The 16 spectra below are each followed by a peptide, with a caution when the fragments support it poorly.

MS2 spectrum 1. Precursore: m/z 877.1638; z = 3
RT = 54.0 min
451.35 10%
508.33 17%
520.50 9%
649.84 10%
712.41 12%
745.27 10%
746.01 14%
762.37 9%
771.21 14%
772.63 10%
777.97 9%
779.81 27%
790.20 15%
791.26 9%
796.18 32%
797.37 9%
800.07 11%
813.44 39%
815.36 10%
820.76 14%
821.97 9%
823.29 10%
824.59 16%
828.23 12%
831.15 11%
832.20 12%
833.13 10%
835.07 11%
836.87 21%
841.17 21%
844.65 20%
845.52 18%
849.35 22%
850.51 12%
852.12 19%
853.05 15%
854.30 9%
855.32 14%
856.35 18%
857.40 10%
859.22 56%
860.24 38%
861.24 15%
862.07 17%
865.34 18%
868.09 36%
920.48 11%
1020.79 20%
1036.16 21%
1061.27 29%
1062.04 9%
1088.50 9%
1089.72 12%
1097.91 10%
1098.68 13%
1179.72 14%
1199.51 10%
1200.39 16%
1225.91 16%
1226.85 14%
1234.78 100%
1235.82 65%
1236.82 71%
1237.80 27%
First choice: [TMTpro]-EVQEAQVNEEEVK[TMTpro]GK[TMTpro] via the M+1 peak
Chance of being right: 60%
Lower-ranked matches: nothing close
Marked peaks:
1061.27	b13(2+)
508.33	y2
771.21	y8(2+)
820.76	y9(2+)
451.35	y1
1088.50	b7

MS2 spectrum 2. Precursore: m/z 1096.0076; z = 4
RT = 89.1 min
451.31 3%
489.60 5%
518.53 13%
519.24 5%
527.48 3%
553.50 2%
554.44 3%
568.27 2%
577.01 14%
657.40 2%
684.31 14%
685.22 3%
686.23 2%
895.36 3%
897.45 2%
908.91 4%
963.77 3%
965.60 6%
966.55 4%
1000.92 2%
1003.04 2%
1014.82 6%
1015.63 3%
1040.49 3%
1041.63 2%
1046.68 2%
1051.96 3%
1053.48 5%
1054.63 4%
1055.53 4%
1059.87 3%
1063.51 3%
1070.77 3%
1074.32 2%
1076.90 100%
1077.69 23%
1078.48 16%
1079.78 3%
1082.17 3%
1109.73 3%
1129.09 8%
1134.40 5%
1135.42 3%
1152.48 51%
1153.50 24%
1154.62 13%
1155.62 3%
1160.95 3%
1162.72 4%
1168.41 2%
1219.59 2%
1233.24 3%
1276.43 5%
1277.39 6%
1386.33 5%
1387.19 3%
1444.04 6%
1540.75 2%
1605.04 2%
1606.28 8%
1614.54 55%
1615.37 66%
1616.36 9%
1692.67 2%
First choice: [TMTpro]-DC[Methylthio]DPNTGVPDEDGYDDEYVLEDLEVTVSDHIQK[TMTpro] via the M+2 peak
Chance of being right: 90%
Lower-ranked matches: nothing close
Monoisotopic mass: 4377.9914 Da
Backbone bonds with an ion: 8 of 32
Marked peaks:
1076.90	y25(3+)
1614.54	y25(2+)
1152.48	b8
1153.50	b8 isotope
577.01	b8(2+)
684.31	b3
965.60	y14(2+)
1276.43	y19(2+)
1053.48	b7
1386.33	y21(2+)
1054.63	b7 isotope
451.31	y1
895.36	b5
685.22	b3 isotope

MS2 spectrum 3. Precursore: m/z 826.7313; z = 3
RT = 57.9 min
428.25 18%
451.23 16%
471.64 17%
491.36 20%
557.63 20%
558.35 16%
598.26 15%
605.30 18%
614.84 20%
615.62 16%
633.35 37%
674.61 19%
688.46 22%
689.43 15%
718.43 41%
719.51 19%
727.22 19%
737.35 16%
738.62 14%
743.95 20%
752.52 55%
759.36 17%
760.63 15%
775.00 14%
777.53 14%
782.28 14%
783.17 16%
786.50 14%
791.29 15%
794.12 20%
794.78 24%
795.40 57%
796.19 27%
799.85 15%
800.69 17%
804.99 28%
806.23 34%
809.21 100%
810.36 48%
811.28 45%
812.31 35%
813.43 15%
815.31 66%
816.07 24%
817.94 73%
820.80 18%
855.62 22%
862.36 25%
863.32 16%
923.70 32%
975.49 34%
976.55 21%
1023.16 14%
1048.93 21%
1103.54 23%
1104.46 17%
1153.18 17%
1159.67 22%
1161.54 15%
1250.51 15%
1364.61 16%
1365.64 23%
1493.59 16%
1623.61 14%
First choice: [TMTpro]-AN[Deamidated]NLHSGDNFQLNDSEIER
Chance of being right: 80%
Lower-ranked matches: [TMTpro]-ANN[Deamidated]LHSGDNFQLNDSEIER (prob. 15%)
Marked peaks (first sequence):
809.21	b12(2+)
752.52	b11(2+)
718.43	b4
633.35	y5
975.49	y8
923.70	b14(2+)
862.36	y7
1103.54	y9
688.46	b10(2+)
855.62	b5
976.55	y8 isotope
491.36	b2
614.84	b9(2+)
719.51	b4 isotope
605.30	b3
428.25	b5(2+)
820.80	p-H2O(3+)
1104.46	y9 isotope
863.32	y7 isotope
1364.61	y11
1250.51	y10
1623.61	y14

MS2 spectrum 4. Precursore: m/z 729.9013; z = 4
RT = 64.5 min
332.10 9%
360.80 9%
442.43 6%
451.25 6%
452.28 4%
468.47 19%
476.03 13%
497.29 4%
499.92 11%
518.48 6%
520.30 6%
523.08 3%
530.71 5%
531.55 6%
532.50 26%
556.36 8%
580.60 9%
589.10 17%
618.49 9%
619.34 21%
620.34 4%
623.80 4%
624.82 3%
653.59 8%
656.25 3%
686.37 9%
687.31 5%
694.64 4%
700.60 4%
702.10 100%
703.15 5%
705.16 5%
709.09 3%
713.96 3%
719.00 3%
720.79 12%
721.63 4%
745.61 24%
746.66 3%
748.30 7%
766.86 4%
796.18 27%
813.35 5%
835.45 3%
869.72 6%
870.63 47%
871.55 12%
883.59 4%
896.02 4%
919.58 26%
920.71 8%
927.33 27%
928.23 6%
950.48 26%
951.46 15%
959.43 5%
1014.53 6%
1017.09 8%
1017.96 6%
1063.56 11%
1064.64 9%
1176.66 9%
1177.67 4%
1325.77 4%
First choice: [TMTpro]-NTVTDDILC[Methylthio]TSPGHLDK[TMTpro]K[TMTpro] via the M+1 peak
Chance of being right: 99%
Lower-ranked matches: nothing close
Monoisotopic mass: 2914.5714 Da
Backbone bonds with an ion: 15 of 17
Marked peaks:
702.10	y7(2+)
870.63	y10(2+)
796.18	y9(2+)
927.33	y11(2+)
950.48	b6
532.50	b7(2+)
745.61	y8(2+)
619.34	b3
951.46	b6 isotope
1063.56	b7
499.92	y3(2+)
1064.64	b7 isotope
618.49	y11(3+)
1176.66	b8
360.80	b4(2+)
653.59	y6(2+)
1017.09	b16(2+)
556.36	y4(2+)
451.25	y1
520.30	b2
442.43	y2(2+)
959.43	b15(2+)
620.34	b3 isotope
1325.77	b9
883.59	y2
1177.67	b8 isotope
713.96	b10(2+)
835.45	b5

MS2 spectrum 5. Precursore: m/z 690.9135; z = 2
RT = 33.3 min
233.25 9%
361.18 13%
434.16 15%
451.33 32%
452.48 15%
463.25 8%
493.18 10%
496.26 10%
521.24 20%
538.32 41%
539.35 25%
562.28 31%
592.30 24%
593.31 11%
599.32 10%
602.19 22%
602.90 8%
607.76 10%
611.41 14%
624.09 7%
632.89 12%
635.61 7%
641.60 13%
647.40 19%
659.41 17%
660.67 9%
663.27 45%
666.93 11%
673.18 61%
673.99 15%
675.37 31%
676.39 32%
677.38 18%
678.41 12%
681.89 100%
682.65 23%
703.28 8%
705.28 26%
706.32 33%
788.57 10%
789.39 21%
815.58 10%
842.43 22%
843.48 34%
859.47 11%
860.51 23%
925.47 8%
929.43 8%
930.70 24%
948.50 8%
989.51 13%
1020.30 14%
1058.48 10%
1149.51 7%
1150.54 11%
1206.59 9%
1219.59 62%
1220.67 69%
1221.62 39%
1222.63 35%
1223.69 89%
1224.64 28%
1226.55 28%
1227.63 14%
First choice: [TMTpro]-SEALHSK[TMTpro] via the M+1 peak
Chance of being right: 98%
Lower-ranked matches: nothing close
Monoisotopic mass: 1378.8066 Da
Backbone bonds with an ion: 5 of 6
Marked peaks:
538.32	y2
451.33	y1
675.37	y3
705.28	b4
592.30	b3
842.43	b5
521.24	b2
593.31	b3 isotope
859.47	y5
493.18	a2
788.57	y4
929.43	b6

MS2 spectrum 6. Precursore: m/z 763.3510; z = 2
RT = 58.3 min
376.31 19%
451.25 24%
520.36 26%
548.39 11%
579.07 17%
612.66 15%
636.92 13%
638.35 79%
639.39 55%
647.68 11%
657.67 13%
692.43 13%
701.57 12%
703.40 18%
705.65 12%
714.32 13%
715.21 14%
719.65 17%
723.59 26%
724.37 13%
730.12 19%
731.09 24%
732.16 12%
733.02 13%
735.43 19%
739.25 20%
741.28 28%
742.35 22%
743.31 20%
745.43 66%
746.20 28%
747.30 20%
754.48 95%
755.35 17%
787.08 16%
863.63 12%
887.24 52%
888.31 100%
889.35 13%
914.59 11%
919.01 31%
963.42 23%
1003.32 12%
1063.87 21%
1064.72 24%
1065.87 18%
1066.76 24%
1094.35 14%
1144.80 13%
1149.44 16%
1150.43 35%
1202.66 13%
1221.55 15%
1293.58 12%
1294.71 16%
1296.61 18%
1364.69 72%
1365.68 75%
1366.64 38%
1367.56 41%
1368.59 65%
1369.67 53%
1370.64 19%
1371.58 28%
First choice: not identified

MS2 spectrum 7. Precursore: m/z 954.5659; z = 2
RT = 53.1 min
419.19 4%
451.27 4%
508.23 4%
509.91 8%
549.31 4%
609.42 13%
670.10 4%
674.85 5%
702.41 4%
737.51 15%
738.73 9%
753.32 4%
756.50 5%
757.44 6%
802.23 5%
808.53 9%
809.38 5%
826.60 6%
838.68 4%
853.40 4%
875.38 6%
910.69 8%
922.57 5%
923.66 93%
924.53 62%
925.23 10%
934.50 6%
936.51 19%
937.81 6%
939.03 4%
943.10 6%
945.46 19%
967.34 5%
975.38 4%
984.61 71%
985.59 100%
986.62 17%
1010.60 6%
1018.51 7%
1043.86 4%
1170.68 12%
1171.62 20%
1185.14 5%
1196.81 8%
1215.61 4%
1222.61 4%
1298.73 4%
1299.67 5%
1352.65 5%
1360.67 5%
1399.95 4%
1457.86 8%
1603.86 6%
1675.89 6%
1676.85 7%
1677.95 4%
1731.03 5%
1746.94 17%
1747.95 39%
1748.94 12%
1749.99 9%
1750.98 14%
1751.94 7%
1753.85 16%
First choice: [TMTpro]-K[TMTpro]ADPMFTGK[TMTpro] via the M+1 peak
Chance of being right: 99%
Lower-ranked matches: nothing close
Monoisotopic mass: 1906.1168 Da
Backbone bonds with an ion: 7 of 8
Marked peaks:
923.66	b3
984.61	y6
924.53	b3 isotope
737.51	b1
609.42	y3
1170.68	y8
808.53	b2
756.50	y4
809.38	b2 isotope
508.23	y2
1298.73	b6
1399.95	b7
451.27	y1

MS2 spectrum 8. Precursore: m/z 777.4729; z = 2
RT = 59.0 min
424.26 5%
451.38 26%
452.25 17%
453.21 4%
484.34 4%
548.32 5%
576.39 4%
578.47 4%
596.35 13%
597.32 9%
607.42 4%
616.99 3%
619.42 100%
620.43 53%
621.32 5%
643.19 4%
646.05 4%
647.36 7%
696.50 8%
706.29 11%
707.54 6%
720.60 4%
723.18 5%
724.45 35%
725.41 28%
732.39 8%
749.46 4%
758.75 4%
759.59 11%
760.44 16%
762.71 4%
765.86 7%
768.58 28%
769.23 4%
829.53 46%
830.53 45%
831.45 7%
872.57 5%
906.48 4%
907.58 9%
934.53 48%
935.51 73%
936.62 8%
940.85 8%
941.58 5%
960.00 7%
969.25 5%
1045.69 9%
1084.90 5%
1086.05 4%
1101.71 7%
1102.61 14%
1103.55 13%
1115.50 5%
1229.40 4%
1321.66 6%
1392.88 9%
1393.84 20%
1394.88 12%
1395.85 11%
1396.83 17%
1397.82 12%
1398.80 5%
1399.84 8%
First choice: [TMTpro]-FGSQPIPAK[TMTpro] via the M+1 peak
Chance of being right: 99%
Lower-ranked matches: nothing close
Monoisotopic mass: 1551.9270 Da
Backbone bonds with an ion: 6 of 8
Marked peaks:
619.42	y3
620.43	y3 isotope
934.53	b6
829.53	y5
724.45	b4
451.38	y1
452.25	b1
1102.61	b8
596.35	b3
706.29	b4-H2O
732.39	y4
696.50	a4
1101.71	y8
424.26	a1
453.21	b1 isotope
578.47	b3-H2O

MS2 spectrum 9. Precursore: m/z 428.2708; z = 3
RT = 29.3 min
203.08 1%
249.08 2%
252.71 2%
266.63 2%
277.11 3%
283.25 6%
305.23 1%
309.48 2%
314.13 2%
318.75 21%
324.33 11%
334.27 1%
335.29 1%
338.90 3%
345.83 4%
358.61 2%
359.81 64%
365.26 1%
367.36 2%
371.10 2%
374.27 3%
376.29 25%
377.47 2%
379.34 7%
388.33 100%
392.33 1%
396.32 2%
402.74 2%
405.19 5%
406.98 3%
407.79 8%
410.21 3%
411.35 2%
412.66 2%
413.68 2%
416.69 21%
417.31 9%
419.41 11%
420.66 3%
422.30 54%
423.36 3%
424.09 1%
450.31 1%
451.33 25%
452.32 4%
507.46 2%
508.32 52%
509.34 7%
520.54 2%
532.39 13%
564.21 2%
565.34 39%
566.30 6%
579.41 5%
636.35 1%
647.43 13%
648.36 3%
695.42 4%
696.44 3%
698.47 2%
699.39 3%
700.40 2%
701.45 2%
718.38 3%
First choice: K[TMTpro]VDAGGK[TMTpro]
Chance of being right: 75%
Lower-ranked matches: [TMTpro]-KVDAGGK[TMTpro] (prob. 10%)
Marked peaks (first sequence):
388.33	b5(2+)
359.81	b4(2+)
422.30	p-H2O(3+)
508.32	y2
565.34	y3
376.29	y5(2+)
451.33	y1
416.69	b6(2+) or y6-H2O(2+)
318.75	y4(2+)
647.43	b3
532.39	b2
324.33	b3(2+)
509.34	y2 isotope
566.30	y3 isotope
452.32	y1 isotope
648.36	b3 isotope
718.38	b4
701.45	b4-NH3

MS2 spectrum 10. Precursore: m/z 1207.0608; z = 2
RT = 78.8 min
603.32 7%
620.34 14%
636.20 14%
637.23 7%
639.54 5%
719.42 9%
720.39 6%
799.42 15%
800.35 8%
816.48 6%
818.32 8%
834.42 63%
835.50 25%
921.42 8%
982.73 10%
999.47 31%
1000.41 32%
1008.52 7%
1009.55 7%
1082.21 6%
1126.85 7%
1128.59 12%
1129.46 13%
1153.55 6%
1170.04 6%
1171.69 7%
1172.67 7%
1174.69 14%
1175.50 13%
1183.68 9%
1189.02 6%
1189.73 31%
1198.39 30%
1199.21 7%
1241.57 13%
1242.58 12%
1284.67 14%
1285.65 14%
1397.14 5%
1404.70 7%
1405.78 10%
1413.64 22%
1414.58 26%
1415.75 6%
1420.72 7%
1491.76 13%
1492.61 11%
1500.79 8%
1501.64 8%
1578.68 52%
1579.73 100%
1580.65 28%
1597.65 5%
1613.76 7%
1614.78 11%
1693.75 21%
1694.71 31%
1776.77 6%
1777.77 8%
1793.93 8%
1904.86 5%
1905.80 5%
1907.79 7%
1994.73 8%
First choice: [TMTpro]-NSNVDSSYLESLYQSC[Methylthio]PR via the M+1 peak
Chance of being right: 98%
Lower-ranked matches: nothing close
Monoisotopic mass: 2411.1058 Da
Backbone bonds with an ion: 12 of 17
Marked peaks:
834.42	b5
1578.68	y13
999.47	y8
1198.39	p-NH3(2+)
835.50	b5 isotope
1413.64	b10
1693.75	y14
799.42	y6
620.34	b3
636.20	y5
1284.67	b9
1285.65	b9 isotope
1241.57	y10
1491.76	y12
1128.59	y9
1242.58	y10 isotope
1492.61	y12 isotope
719.42	b4
1500.79	b11
921.42	b6
1501.64	b11 isotope
1777.77	b13 isotope
800.35	y6 isotope
1404.70	y11
1613.76	b12
1008.52	b7
603.32	b3-NH3
1171.69	b8
637.23	y5 isotope
816.48	b5-H2O
1153.55	b8-H2O
1776.77	b13
1904.86	b14
1905.80	b14 isotope

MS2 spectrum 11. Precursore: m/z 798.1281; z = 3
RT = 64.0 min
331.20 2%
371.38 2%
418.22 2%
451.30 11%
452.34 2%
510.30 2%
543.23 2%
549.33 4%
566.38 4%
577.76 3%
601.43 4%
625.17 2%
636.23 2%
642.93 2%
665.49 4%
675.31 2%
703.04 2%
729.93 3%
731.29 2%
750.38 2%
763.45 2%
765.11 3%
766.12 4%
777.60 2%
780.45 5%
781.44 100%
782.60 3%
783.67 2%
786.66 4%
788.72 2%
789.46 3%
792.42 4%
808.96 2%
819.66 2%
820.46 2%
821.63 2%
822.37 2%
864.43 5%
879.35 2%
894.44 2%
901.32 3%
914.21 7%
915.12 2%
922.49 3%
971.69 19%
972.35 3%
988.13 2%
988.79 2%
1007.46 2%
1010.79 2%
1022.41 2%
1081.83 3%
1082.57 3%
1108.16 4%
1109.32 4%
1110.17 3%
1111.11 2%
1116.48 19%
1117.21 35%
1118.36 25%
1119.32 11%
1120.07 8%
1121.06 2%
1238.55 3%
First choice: [TMTpro]-LMSLAN[Deamidated]SSEGK[TMTpro]VDK[TMTpro]
Chance of being right: 60%
Lower-ranked matches: nothing close
Marked peaks:
971.69	b13(2+)
451.30	y1
864.43	b11(2+)
665.49	y3
566.38	y2
922.49	y12(2+)
1238.55	b9
1022.41	b7
452.34	y1 isotope

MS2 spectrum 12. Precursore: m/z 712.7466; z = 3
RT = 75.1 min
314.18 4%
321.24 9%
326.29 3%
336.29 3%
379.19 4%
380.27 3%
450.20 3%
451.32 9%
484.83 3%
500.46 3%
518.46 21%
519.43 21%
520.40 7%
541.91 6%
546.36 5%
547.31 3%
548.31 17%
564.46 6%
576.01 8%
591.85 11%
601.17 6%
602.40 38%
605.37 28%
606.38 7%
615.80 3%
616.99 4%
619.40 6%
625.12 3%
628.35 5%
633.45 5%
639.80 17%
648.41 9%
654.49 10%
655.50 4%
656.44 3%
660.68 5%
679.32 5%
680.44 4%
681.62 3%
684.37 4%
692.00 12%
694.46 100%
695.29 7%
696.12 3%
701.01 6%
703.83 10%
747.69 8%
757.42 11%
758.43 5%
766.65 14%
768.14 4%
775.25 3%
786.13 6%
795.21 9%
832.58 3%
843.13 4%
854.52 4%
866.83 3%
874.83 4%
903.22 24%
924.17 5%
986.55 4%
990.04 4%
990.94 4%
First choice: MSLPDVDLDLK[TMTpro]GPK[TMTpro]
Chance of being right: 99%
Lower-ranked matches: nothing close
Monoisotopic mass: 2135.2157 Da
Backbone bonds with an ion: 6 of 13
Marked peaks:
602.40	y11(3+)
605.37	y3
903.22	y11(2+)
548.31	y2
766.65	b11(2+)
757.42	b11-H2O(2+)
795.21	b12(2+)
451.32	y1
576.01	y5(2+)
606.38	y3 isotope
314.18	b3-H2O
854.52	y10(2+)
986.55	b9

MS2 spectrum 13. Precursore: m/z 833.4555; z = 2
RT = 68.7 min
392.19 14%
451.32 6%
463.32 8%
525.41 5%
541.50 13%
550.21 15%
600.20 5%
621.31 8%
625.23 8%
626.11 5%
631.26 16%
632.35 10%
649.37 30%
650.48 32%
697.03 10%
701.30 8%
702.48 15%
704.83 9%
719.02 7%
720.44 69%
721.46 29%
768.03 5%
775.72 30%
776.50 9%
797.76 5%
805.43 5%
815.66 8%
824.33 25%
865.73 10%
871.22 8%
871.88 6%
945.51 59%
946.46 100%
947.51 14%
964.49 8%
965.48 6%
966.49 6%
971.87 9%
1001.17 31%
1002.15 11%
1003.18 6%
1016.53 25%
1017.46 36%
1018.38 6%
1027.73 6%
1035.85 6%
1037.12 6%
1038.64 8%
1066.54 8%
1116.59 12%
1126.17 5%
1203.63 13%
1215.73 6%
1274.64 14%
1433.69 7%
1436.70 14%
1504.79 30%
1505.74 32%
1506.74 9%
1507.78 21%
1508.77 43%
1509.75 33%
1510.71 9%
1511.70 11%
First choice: [TMTpro]-SASVAPFTC[Methylthio]K[TMTpro] via the M+1 peak
Chance of being right: 99%
Lower-ranked matches: nothing close
Monoisotopic mass: 1663.8923 Da
Backbone bonds with an ion: 8 of 9
Marked peaks:
946.46	b7-H2O
720.44	b5
945.51	y5
649.37	b4
721.46	b5 isotope
1016.53	y6
631.26	b4-H2O
550.21	b3
702.48	b5-H2O
947.51	b7-H2O isotope
392.19	b1
463.32	b2
964.49	b7
621.31	a4
701.30	y3
451.32	y1
965.48	b7 isotope
600.20	y2

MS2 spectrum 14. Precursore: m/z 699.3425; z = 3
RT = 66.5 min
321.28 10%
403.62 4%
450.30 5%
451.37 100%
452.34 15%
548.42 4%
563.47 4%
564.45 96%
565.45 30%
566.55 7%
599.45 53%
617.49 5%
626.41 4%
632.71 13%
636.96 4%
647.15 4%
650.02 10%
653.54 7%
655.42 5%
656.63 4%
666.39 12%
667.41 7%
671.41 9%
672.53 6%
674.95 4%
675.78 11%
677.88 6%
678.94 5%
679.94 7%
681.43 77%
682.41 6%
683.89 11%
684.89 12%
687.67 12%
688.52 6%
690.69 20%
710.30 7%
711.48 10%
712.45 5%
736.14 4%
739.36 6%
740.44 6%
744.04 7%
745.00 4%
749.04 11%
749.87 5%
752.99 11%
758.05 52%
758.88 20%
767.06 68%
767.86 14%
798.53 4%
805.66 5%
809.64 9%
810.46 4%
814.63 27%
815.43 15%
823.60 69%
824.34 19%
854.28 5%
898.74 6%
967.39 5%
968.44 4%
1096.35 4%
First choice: SHDDGNIDLESDSFLK[TMTpro]
Chance of being right: 99%
Lower-ranked matches: nothing close
Monoisotopic mass: 2095.0030 Da
Backbone bonds with an ion: 9 of 15
Marked peaks:
451.37	y1
564.45	y2
823.60	b15(2+)
767.06	b14(2+)
758.05	b14-H2O(2+)
565.45	y2 isotope
814.63	b15-H2O(2+)
452.34	y1 isotope
711.48	y3
650.02	b12(2+)
739.36	b7
854.28	b8
967.39	b9
712.45	y3 isotope
626.41	b6
798.53	y4
1096.35	b10
736.14	y10(2+)

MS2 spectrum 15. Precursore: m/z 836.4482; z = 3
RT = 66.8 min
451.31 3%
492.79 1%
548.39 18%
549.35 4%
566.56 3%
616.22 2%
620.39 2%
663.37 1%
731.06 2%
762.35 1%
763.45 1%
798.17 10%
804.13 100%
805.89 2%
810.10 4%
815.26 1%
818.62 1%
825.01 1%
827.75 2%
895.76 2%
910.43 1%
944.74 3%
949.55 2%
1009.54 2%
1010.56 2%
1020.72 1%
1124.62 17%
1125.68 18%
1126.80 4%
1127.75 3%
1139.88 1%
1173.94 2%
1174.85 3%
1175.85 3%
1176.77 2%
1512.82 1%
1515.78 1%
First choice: [TMTpro]-TVDMES[Phospho]TEVFTK[TMTpro]K[TMTpro]
Chance of being right: 70%
Lower-ranked matches: nothing close
Marked peaks:
804.13	p-H3PO4(3+)
566.56	y4(2+)
451.31	y1
944.74	y10(2+)
620.39	b3
731.06	y7(2+)
616.22	y5(2+)
949.55	b6-H3PO4

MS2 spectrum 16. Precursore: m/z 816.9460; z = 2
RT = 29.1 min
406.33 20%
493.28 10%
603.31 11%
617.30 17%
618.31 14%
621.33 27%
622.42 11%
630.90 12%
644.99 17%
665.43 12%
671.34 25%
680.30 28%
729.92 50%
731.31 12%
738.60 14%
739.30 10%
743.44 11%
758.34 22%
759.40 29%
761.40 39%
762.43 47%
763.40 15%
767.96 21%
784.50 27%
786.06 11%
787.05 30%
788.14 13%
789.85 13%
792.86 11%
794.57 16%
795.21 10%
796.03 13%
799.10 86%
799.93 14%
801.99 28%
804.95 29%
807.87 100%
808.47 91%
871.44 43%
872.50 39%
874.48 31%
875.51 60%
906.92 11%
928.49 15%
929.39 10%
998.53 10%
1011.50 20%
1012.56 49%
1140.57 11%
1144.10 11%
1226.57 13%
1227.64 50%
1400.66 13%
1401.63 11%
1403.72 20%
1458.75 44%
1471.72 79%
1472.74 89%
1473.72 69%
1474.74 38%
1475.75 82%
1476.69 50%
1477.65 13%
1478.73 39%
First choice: [TMTpro]-TSQHLGSGQSAVR via the M+1 peak
Chance of being right: 85%
Lower-ranked matches: [TMTpro]-TSQHLGSGQ[Deamidated]SAVR (prob. 10%)
Monoisotopic mass: 1630.8712 Da
Backbone bonds with an ion: 7 of 12
Marked peaks (first sequence):
807.87	p-H2O(2+)
871.44	b5
761.40	y8
874.48	y9
621.33	b3
758.34	b4
1011.50	y10
406.33	b1
617.30	y6
928.49	b6
1226.57	y12
622.42	b3 isotope
743.44	y8-H2O
603.31	b3-H2O
929.39	b6 isotope
998.53	b7-NH3
493.28	b2

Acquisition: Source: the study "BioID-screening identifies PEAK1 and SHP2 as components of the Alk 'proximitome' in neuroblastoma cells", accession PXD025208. The sample is from Homo sapiens. The sample: strain: neuroblastoma cell line expressing inducible ALK-BirA*; material: cells; extract: streptavidin pull-down of biotinylated proteins. The digest was prepared with trypsin. Instrument: Orbitrap Fusion Lumos (fragmentation by CID). Expect fragment mass errors of up to 0.5 m/z.